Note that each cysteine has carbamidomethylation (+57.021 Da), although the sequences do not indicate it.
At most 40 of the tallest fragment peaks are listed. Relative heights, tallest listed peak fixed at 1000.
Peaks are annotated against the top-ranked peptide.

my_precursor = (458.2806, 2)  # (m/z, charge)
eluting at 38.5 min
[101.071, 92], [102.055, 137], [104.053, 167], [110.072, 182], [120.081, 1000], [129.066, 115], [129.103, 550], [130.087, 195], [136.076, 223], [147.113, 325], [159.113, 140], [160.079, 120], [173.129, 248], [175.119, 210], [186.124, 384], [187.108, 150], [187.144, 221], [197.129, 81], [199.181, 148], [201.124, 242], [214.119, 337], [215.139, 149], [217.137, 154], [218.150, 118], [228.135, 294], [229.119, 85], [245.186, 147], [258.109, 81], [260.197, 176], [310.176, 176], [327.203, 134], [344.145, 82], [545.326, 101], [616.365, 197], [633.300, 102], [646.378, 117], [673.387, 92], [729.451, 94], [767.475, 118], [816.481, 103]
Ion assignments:
147.113 y1
218.150 y2
129.066 b2
258.109 b3
129.103 y1-H2O
130.087 y1-NH3
201.124 y2-NH3
101.071 a2
102.055 imm. E
Top hit: AGELLTLAK (0.80) or other (0.20)

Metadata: Derived from Actinia fragacea. Experimental condition: extract: SDT buffer protein extract, trypsin digest. The peptides come from proteins digested with trypsin. Instrument = Q Exactive HF; fragmentation = HCD.